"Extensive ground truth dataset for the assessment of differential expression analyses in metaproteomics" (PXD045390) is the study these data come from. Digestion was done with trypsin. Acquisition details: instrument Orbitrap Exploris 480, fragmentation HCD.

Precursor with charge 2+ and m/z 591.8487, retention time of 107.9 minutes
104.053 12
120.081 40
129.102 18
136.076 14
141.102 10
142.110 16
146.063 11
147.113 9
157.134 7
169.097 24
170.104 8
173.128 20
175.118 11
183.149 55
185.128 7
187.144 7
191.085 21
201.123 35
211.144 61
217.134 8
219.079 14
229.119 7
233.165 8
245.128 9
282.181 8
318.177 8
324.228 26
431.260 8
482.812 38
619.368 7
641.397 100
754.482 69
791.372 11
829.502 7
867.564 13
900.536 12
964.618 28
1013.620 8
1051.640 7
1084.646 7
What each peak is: 147.113 [y(1) +K]; 318.177 [y(4) +GGG]; 431.260 [y(5) +I]; 641.397 [y(7) +PL]; 754.482 [y(8) +L]; 867.564 [y(9) +I]; 964.618 [y(10) +P]; 482.812 [y(10)(2+)]; 1051.640 [y(11) +S]; 219.079 [b(2) +MS]; 129.102 [y(1)-H2O]; 191.085 [a(2)]; 183.149 [int PI-CO]; 211.144 [int PI]; 324.228 [int PIL]; 104.053 [Imm-M]
Rank 1: MSPILPLIGGGK
Reliability: 99%
Modifications: none
Chemical formula: C54H95N13O14S
Mass error: -1.2 ppm
Bonds covered: 8 of 11
Precursor neutral mass: 1181.683 Da
Residues the ladder does not order: P6-L7